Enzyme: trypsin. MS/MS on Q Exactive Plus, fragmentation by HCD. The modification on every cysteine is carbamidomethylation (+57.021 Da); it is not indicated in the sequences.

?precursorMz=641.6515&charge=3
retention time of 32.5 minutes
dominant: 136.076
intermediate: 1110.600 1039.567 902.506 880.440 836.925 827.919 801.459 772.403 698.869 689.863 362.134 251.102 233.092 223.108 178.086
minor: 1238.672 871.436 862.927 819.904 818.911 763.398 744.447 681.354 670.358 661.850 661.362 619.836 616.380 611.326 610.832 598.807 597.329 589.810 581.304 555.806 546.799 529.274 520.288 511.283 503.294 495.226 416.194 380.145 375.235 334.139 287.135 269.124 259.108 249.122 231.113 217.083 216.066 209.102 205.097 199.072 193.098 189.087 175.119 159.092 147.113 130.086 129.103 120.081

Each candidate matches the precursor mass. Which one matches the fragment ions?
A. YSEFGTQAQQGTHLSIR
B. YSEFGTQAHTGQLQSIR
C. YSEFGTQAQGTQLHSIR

Option B: YSEFGTQAHTGQLQSIR.

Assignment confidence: confident, 99%
Peak labels: 120.08: imm(F); 136.08: imm(Y); 175.12: y1; 189.09: internal SE-CO; 199.07: internal SE-H2O; 205.10: internal FG; 209.10: internal AH; 217.08: internal SE; 223.11: a2; 233.09: b2-H2O; 251.10: b2; 269.12: internal GTQ-H2O; 287.14: internal GTQ; 334.14: internal EFG; 362.13: b3-H2O; 375.24: y3; 380.15: b3; 503.29: y4; 511.28: y9-H2O++; 520.29: y9++; 546.80: y10-H2O++; 555.81: y10++; 610.83: y11-H2O++; 611.33: y11-NH3++; 616.38: y5; 619.84: y11++; 661.85: y12-NH3++; 670.36: y12++; 689.86: y13-H2O++; 698.87: y13++; 763.40: y14-H2O++; 772.40: y14++; 801.46: y7; 827.92: y15-H2O++; 836.93: y15++; 871.44: y16-H2O++; 880.44: y16++; 902.51: y8; 1039.57: y9; 1110.60: y10; 1238.67: y11